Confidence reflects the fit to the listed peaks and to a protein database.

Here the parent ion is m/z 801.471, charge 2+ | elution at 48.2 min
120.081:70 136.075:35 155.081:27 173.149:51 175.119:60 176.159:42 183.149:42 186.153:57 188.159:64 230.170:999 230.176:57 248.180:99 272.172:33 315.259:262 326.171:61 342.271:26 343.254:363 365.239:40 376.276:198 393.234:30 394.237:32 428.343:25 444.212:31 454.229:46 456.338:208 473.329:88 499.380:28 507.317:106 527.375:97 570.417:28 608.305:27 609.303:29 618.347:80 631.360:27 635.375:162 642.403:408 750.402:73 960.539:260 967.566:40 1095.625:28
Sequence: (tmt)-ILADPLDQMK(tmt)
How sure: high, 99%
Not ruled out: -
Modifications: a TMT 6/10/11-plex tag on the N-terminus and a TMT 6/10/11-plex tag on K10; Formula: C66[13C]8H126N14[15N]2O20S; Explained intensity: 78%; Bond coverage: 8 of 9; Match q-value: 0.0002; Source protein: Reticulon-1 (Rtn1, Q64548); Precursor neutral mass: 1600.927 Da
What each peak is: 230.170 is tag ion | 315.259 is a1 | 326.171 is DPL internal | 343.254 is b1 | 376.276 is y1 | 428.343 is a2 | 454.229 is PLDQ internal | 456.338 is b2 | 499.380 is a3 | 507.317 is y2 | 527.375 is b3 | 618.347 is y3-NH3 | 635.375 is y3 | 642.403 is b4 | 750.402 is y4 | 960.539 is y6 | 967.566 is b7 | 1095.625 is b8

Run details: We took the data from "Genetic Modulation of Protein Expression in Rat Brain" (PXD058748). Biological source: Rattus norvegicus. Sample details: material: whole brain. Enzyme used for proteolysis: trypsin. Fragmentation was carried out by HCD, with Orbitrap Fusion as the instrument.